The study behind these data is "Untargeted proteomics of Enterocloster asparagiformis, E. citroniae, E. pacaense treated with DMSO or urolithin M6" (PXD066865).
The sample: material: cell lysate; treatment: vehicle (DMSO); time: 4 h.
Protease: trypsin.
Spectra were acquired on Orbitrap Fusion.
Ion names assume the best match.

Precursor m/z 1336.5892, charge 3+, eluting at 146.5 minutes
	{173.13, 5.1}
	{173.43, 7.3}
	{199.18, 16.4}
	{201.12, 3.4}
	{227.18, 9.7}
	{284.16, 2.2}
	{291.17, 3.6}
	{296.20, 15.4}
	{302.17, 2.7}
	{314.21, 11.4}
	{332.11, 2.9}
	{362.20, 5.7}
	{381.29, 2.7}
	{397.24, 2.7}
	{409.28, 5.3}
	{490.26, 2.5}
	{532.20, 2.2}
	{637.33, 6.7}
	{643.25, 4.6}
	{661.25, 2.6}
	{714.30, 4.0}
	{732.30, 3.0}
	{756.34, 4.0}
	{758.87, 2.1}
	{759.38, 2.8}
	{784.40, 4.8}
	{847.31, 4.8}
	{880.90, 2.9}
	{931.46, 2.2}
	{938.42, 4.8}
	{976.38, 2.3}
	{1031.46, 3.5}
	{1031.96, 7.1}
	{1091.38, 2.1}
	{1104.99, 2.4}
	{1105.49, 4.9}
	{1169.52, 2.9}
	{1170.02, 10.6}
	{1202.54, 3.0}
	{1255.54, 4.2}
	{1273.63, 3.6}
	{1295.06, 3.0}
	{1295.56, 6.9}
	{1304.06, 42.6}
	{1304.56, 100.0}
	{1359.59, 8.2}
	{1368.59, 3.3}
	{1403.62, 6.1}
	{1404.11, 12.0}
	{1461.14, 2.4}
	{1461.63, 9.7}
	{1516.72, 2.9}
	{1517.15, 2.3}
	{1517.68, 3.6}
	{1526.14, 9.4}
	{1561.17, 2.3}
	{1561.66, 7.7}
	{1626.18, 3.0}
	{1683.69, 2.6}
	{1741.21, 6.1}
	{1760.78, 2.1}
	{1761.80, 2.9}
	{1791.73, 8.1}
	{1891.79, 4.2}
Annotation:
173.13,internal IS-CO
199.18,a(2)
201.12,internal IS
227.18,b(2)
284.16,internal SIT-H2O
291.17,y(3)
296.20,b(3)-H2O
302.17,internal SIT
314.21,b(3)
332.11,internal TDD
362.20,y(4)
409.28,b(4)-H2O
490.26,y(5)
637.33,y(6)
732.30,internal PGDEFW
758.87,y(12)++
759.38,y(12)++ isotope
784.40,y(7)
880.90,y(14)++
931.46,y(8)
938.42,y(15)++
1031.46,y(16)++
1031.96,y(16)++ isotope
1104.99,y(17)++
1105.49,y(17)++ isotope
1169.52,y(18)++
1202.54,b(11)
1255.54,y(20)++
1273.63,y(10)
1295.06,y(21)-H2O++
1295.56,y(21)-NH3++
1304.06,y(21)++
1304.56,y(21)++ isotope
1359.59,y(22)-NH3++
1403.62,y(23)++
1404.11,y(23)++ isotope
1461.14,y(24)++
1516.72,y(12)
1517.15,y(25)-NH3++
1561.17,y(26)++
1561.66,y(26)++ isotope
1760.78,y(14)
Plausible peptides:
#1 LISITDDEAEDAQPGDEFWDEDQDRWFFFQASGK [almost certain, 99%]
PTMs: none; Formula: C179H247N43O63; Calculated mass: 4006.7446 Da; Share of listed intensity explained: 77%; Backbone bonds with an ion: 20 of 33; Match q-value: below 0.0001; Protein: Cell wall-binding repeat protein (CLOSTASPAR_06705, C0DBP8); Protein positions: 142-175; Taxon: [Clostridium] asparagiforme; Precursor neutral mass: 4006.746 Da; Stretches of unproven order: I4-E8, A9-E10, A12-Q13, G15-D16, E21-D22, Q23-D24, R25-W26, S32-K34